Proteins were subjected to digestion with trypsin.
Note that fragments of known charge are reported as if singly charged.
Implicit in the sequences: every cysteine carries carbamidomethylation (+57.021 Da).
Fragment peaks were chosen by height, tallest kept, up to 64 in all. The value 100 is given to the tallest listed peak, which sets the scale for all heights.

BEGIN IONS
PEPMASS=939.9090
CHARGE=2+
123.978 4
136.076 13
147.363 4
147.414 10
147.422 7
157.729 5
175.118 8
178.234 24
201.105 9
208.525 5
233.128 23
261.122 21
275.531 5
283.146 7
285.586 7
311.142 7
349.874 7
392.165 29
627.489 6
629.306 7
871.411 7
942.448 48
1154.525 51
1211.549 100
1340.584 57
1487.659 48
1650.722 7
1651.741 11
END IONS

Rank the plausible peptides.
1. MPYFEGPDANQQYYR [99%]

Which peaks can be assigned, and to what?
{"175.12": "y1", "629.31": "y4", "871.41": "y6", "942.45": "y7", "1154.53": "y9", "1211.55": "y10", "1340.58": "y11", "1487.66": "y12", "1650.72": "y13", "392.17": "b3", "201.11": "a2", "233.13": "internal-PY-CO", "261.12": "internal-PY", "283.15": "internal-YF-CO", "311.14": "internal-YF", "136.08": "imm. Y"}

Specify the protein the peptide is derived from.
A-kinase anchor protein 17A isoform X1 (LOC113493814, A0A7E5VH53, Trichoplusia ni), residues 542 to 556.

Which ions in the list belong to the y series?
y1, y4, y6, y7, y9, y10, y11, y12 and y13.